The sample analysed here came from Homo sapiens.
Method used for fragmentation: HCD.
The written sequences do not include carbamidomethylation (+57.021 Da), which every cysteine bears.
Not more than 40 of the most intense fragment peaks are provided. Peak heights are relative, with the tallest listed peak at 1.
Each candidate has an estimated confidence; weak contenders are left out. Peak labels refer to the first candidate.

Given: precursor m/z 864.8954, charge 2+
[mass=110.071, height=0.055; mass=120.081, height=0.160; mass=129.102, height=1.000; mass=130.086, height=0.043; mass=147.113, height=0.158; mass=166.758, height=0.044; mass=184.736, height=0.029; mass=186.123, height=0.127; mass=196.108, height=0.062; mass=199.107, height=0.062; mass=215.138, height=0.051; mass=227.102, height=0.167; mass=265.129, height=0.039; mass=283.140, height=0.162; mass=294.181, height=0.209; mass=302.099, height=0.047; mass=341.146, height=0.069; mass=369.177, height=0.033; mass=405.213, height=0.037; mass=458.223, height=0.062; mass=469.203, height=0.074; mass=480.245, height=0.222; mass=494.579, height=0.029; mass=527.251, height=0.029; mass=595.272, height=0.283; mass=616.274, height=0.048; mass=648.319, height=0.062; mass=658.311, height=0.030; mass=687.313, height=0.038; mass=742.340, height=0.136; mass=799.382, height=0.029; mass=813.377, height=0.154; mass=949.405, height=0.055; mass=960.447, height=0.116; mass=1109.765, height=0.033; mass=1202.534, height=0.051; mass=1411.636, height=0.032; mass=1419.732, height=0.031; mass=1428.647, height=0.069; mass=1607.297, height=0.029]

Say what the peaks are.
147.11 -> y1 +K, 294.18 -> y2 +F, 480.25 -> y4 +GE, 595.27 -> y5 +N[Deamidated], 742.34 -> y6 +F, 813.38 -> y7 +A, 960.45 -> y8 +F, 1428.65 -> y12, 129.10 -> y1-H2O, 130.09 -> y1-NH3, 405.21 -> y3-H2O, 283.14 -> b3-H2O, 616.27 -> b11-H2O^2, 186.12 -> int. GK, 199.11 -> int. PE-CO, 227.10 -> int. PE, 302.10 -> int. N[Deamidated]GE, 341.15 -> int. PEN, 469.20 -> int. PENQ, 687.31 -> int. PENQFA, 120.08 -> immonium F

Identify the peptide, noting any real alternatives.
DGKPENQFAFN[Deamidated]GEFK
Match probability: 99%

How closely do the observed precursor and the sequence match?
The m/z calculates to 864.8968, so the error is -1.7 ppm.

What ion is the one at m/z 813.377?
For m/z 813.377, the assignment is y7: the last 7 residues (AFNGEFK), charge 1+.